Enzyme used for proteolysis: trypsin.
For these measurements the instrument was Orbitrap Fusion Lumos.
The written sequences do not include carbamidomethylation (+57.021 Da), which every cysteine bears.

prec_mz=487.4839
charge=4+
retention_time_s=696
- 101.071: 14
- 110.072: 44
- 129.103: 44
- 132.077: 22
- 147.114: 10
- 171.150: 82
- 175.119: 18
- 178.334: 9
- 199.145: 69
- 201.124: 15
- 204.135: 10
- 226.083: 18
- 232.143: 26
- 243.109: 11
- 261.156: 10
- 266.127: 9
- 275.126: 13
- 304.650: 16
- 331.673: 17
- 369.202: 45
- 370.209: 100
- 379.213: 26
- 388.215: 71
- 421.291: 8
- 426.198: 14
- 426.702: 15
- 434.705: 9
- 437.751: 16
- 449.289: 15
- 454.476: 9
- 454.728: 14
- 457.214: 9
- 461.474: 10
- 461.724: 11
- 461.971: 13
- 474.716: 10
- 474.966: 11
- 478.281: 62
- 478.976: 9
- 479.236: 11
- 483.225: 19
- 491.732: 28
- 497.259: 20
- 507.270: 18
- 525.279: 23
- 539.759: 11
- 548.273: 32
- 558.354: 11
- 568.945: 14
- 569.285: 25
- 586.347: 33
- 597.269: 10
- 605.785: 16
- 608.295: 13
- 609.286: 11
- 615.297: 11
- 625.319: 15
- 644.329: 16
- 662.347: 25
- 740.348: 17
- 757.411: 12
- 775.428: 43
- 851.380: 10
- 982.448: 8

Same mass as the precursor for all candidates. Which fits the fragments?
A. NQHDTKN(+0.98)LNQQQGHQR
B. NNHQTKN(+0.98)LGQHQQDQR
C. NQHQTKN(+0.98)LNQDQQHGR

Choice C (NQHQTKN(+0.98)LNQDQQHGR). Totals of matched b and y ions: 5 for A, 1 for B and 15 for C.

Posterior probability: 95%
Peak assignments: y(3) = 369.202, immonium H = 110.072, y(9)²⁺ = 548.273, y(8)²⁺ = 491.732, y(2) = 232.143, y(4) = 497.259, prec-NH3⁴⁺ = 483.225, y(1) = 175.119, b(2)-NH3 = 226.083, y(6) = 740.348, y(10)²⁺ = 605.785, y(5)-NH3²⁺ = 304.650, b(7)²⁺ = 426.702, y(5) = 625.319, y(7)-NH3²⁺ = 426.198, y(14)³⁺ = 568.945, immonium Q = 101.071, y(5)-NH3 = 608.295, y(9)-NH3²⁺ = 539.759, b(5) = 609.286, b(2) = 243.109, y(7)-NH3 = 851.380, y(10)-NH3²⁺ = 597.269, y(7)²⁺ = 434.705, y(8) = 982.448